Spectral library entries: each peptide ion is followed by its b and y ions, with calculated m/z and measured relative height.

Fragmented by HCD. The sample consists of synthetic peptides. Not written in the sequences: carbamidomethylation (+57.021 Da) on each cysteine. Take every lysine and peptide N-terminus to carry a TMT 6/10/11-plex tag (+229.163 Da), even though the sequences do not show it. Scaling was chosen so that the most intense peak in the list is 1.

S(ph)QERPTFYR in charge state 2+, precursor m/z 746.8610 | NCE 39
- peak 175.119 1.000 y1
- peak 338.182 0.130 y2
- peak 397.169 0.040 b1
- peak 420.230 0.120 y6++
- peak 485.251 0.110 y3
- peak 548.780 0.060 y8++
- peak 586.298 0.040 y4
- peak 683.351 0.800 y5
- peak 839.452 0.110 y6

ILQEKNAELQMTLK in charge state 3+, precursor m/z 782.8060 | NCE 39
- peak 343.254 0.548 b1
- peak 376.276 1.000 y1
- peak 456.338 0.262 b2
- peak 489.360 0.333 y2
- peak 535.852 0.119 b5++
- peak 584.397 0.167 b3
- peak 590.407 0.333 y3
- peak 592.874 0.214 b6++
- peak 628.392 0.238 b7++
- peak 692.914 0.667 b8++
- peak 713.440 0.095 b4
- peak 721.448 0.286 y4
- peak 749.456 0.333 b9++
- peak 813.485 0.405 b10++
- peak 817.489 0.119 y10++
- peak 849.507 0.190 y5
- peak 879.005 0.071 b11++
- peak 929.529 0.071 b12++
- peak 946.040 0.095 y12++
- peak 962.591 0.167 y6
- peak 1002.582 0.143 y13++
- peak 1091.633 0.071 y7
- peak 1162.670 0.048 y8
- peak 1276.713 0.048 y9
- peak 1384.820 0.048 b8

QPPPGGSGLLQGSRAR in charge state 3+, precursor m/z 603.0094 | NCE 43
- peak 175.119 0.140 y1
- peak 246.156 0.060 y2
- peak 273.659 0.020 y5++
- peak 337.688 0.020 y6++
- peak 358.229 1.000 b1
- peak 394.230 0.040 y7++
- peak 402.257 0.010 y3
- peak 450.772 0.020 y8++
- peak 455.282 0.110 b2
- peak 479.283 0.020 y9++
- peak 522.799 0.010 y10++
- peak 546.311 0.050 y5
- peak 551.310 0.030 y11++
- peak 552.334 0.010 b3
- peak 579.821 0.070 y12++
- peak 628.347 0.360 y13++
- peak 674.369 0.050 y6
- peak 676.873 0.390 y14++
- peak 706.409 0.010 b5
- peak 725.400 0.230 y15++
- peak 763.430 0.020 b6
- peak 781.436 0.020 b14++
- peak 787.453 0.030 y7
- peak 907.484 0.070 b8
- peak 1020.568 0.020 b9
- peak 1158.634 0.020 y12
- peak 1255.687 0.040 y13
- peak 1352.739 0.010 y14

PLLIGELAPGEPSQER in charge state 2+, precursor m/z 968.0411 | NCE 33
- peak 175.119 0.270 y1
- peak 304.162 0.040 y2
- peak 327.223 0.020 b1
- peak 432.220 0.030 y3
- peak 440.307 0.610 b2
- peak 519.252 0.010 y4
- peak 553.391 1.000 b3
- peak 616.305 0.720 y5
- peak 666.475 0.580 b4
- peak 723.497 0.130 b5
- peak 745.348 0.020 y6
- peak 802.369 0.030 y7
- peak 852.539 0.300 b6
- peak 899.422 0.490 y8
- peak 965.623 0.300 b7
- peak 970.459 0.200 y9
- peak 1036.660 0.430 b8
- peak 1083.543 0.150 y10
- peak 1190.735 0.010 b10
- peak 1212.585 0.050 y11
- peak 1269.607 0.340 y12
- peak 1319.777 0.110 b11
- peak 1382.691 0.190 y13
- peak 1495.775 0.070 y14